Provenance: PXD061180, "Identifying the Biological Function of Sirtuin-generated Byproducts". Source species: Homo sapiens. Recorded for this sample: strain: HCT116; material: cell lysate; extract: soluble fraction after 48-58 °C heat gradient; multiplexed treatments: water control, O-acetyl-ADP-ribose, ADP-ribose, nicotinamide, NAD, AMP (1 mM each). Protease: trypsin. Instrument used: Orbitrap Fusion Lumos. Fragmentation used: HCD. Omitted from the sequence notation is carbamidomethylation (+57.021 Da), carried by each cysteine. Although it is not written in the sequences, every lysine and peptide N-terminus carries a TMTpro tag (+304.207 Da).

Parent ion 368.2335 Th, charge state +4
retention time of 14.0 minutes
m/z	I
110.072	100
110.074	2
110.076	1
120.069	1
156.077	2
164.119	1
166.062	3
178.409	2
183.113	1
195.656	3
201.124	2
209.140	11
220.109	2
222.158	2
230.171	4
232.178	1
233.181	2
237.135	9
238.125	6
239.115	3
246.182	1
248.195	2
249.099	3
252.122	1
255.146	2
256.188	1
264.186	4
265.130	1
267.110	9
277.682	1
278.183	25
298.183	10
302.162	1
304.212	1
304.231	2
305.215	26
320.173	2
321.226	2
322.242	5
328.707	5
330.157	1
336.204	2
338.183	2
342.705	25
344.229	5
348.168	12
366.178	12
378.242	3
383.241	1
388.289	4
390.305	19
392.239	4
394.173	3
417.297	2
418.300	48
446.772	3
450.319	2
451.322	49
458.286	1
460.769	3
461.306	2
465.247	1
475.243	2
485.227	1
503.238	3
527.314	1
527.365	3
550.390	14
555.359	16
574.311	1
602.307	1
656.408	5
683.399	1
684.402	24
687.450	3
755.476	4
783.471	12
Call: IHEVHVK
P(correct): 0.98
Monoisotopic mass: 1468.9011 Da; Mass error: +2.6 ppm; Intensity explained: 81%; Backbone bonds with an ion: 6 of 6; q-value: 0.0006; Taxon: Homo sapiens; Precursor neutral mass: 1468.905 Da
Peak annotations: [(110.07, "immonium H"), (451.32, "y1"), (418.30, "b1"), (305.22, "cleaved tag"), (342.71, "b3 2+"), (278.18, "b2 2+"), (684.40, "b3"), (390.31, "a1"), (555.36, "b2"), (550.39, "y2"), (783.47, "b4"), (366.18, "int(HEV)"), (348.17, "int(HEV-H2O)"), (209.14, "int(VH-CO)"), (237.14, "int(VH)"), (267.11, "int(HE)"), (656.41, "a3"), (344.23, "y3 2+"), (392.24, "b4 2+"), (755.48, "a4"), (527.37, "a2"), (687.45, "y3"), (239.12, "int(HE-CO)"), (503.24, "int(HEVH)"), (460.77, "b5 2+"), (249.10, "int(HE-H2O)"), (336.20, "int(VHV)"), (465.25, "int(EVHV)"), (458.29, "y5 2+")]